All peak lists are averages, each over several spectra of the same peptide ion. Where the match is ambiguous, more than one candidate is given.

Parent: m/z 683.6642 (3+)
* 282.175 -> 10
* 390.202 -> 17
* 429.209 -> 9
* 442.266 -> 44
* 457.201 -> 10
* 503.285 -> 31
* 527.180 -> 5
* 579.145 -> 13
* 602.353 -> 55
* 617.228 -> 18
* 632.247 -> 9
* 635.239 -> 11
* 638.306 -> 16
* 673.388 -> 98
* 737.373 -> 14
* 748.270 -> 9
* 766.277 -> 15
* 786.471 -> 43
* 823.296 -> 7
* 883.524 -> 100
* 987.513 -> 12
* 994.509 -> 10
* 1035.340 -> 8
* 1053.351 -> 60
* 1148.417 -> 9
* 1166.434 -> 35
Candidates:
- EPTFC(+57.02)MGDDIPLAVLSQR (confidence 99%)
Mods: carbamidomethylation on C5 | Molecular formula: C88H141N23O29S2 | Calculated mass: 2047.9707 Da | Explained intensity: 87% | Taxon: Zea mays
Annotated peaks:
int PLA: 282.175
y3: 390.202
y8^2+: 442.266
b4-H2O: 457.201
y4: 503.285
y5: 602.353
b5-H2O: 617.228
b5: 635.239
y6: 673.388
b6-H2O: 748.270
b6: 766.277
y7: 786.471
b7: 823.296
y8: 883.524
b9-H2O: 1035.340
b9: 1053.351
b10-H2O: 1148.417
b10: 1166.434

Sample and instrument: Source organism: Zea mays. Frag. method: CID.